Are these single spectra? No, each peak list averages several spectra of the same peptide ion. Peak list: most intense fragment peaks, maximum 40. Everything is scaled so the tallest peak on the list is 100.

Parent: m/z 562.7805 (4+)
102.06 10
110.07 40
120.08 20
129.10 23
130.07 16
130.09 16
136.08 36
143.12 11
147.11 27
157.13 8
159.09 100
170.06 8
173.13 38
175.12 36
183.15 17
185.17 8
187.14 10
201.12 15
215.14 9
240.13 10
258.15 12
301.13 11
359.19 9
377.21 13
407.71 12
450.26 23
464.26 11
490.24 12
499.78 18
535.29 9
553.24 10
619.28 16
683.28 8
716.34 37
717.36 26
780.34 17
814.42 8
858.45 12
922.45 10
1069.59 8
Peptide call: ITIHHDPIAAVNWPEM(ox)TMR
Confidence: favoured
Runners-up: ITIHHDPIAAVNWPEMTM(ox)R, outside chance
Same sequence; the site is what is uncertain.
From protein: Cation efflux system protein CusF (cusF, P77214)
Taxon: Escherichia coli
Ions assigned (top candidate): {"imm(E)": 102.06, "imm(H)": 110.07, "imm(W)": 159.09, "y1": 175.12, "a2": 187.14, "b2": 215.14, "int NW": 301.13, "b6 2+": 359.19, "b7 2+": 407.71, "b8 2+": 464.26, "y4-CH4SO": 490.24, "b9 2+": 499.78, "b10 2+": 535.29, "y5-CH4SO": 619.28, "y5": 683.28, "y6-CH4SO": 716.34, "b6": 717.36, "y6": 780.34, "b7": 814.42, "b10": 1069.59}

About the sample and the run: The sample originates from Escherichia coli. Fragmented using HCD.